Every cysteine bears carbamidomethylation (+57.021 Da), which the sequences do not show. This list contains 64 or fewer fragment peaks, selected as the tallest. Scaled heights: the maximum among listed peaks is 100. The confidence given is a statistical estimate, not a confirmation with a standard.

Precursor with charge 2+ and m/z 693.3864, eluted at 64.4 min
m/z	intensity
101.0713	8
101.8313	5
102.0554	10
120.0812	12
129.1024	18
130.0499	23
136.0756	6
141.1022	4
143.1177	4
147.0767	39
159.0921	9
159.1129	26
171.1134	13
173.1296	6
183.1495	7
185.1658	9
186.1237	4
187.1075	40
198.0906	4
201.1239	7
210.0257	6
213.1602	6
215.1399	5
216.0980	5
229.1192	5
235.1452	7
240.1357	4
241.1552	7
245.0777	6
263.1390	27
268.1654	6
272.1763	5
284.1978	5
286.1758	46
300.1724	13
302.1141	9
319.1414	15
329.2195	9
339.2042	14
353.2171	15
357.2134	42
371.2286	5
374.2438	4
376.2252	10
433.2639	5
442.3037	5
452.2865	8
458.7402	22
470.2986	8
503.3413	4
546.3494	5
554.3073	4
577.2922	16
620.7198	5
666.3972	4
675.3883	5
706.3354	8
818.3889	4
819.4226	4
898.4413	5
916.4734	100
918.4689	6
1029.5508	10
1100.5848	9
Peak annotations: 577.2922 is y6+, 706.3354 is y7+ +E, 819.4226 is y8+ +L, 916.4734 is y9+ +P, 458.7402 is y9++, 1029.5508 is y10+ +L, 1100.5848 is y11+ +A, 187.1075 is b2+ +SV, 286.1758 is b3+ +V, 357.2134 is b4+ +A, 470.2986 is b5+ +L, 129.1024 is y1-H2O+, 201.1239 is y2-NH3+, 268.1654 is b3-H2O+, 339.2042 is b4-H2O+, 452.2865 is b5-H2O+, 159.1129 is a2+, 329.2195 is a4+, 442.3037 is a5+, 143.1177 is int VA-CO, 171.1134 is int VA, 216.0980 is int SQ, 284.1978 is int VAL, 101.0713 is Imm-Q, 102.0554 is Imm-E
Ranked matches: {"SVVALPLEGSQSAK": "very strong, 99%"}
Mods: none; Precursor error: +1.5 ppm; Matched intensity: 58%; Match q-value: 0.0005; Organism: Marchantia polymorpha; Measured neutral mass: 1384.758 Da

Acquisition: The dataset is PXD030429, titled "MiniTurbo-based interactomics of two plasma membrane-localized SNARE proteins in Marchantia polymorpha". Derived from Marchantia polymorpha. The study sets up miniTurbo-based proximity biotin labelling in the liverwort Marchantia polymorpha, using the plasma membrane SNARE proteins MpSYP12A and MpSYP13B as baits. Streptavidin pulldowns are compared with a Myc co-immunoprecipitation approach to identify candidate interactors of each SNARE. Protein digestion was performed with trypsin. The mass spectrometer used was Q Exactive, with HCD as the fragmentation method.